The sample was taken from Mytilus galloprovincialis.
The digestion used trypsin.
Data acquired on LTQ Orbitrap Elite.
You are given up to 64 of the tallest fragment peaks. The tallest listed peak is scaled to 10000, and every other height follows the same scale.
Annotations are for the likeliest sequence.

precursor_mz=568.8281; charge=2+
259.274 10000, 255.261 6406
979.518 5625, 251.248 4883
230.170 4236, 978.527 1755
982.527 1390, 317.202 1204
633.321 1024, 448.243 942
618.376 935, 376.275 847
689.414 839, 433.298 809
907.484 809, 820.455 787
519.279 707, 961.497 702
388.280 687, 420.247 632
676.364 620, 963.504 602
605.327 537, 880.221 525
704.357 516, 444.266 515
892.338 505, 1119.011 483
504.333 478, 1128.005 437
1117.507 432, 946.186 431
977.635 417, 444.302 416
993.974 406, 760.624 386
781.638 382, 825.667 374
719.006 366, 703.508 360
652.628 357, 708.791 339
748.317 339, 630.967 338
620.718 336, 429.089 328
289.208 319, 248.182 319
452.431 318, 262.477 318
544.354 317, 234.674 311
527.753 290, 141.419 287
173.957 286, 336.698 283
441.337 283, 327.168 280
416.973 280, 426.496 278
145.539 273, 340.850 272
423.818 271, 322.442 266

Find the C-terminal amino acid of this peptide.
Lysine, written K.

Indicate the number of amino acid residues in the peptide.
Number of residues: 7.

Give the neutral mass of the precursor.
1135.642 Da; that is (m/z − 1.00728) times 2.

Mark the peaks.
{"y1+": 376.275, "y2+": 433.298, "y3+": 504.333, "y4+": 618.376, "y5+": 689.414, "y6+": 820.455, "b1+": 317.202, "b2+": 448.243, "b3+": 519.279, "b4+": 633.321, "b5+": 704.357, "y5-NH3++": 336.698, "a1+": 289.208, "a2+": 420.247, "a4+": 605.327, "a5+": 676.364, "tag ion": 230.170}

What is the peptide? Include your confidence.
[+229.1629]-SMANAGK[+229.1629], 0.99

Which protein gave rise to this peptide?
Peptidyl-prolyl cis-trans isomerase (MGAL_10B022338, A0A8B6C6Z2), residues 127 to 133 (other genes whose proteins hold it: 1).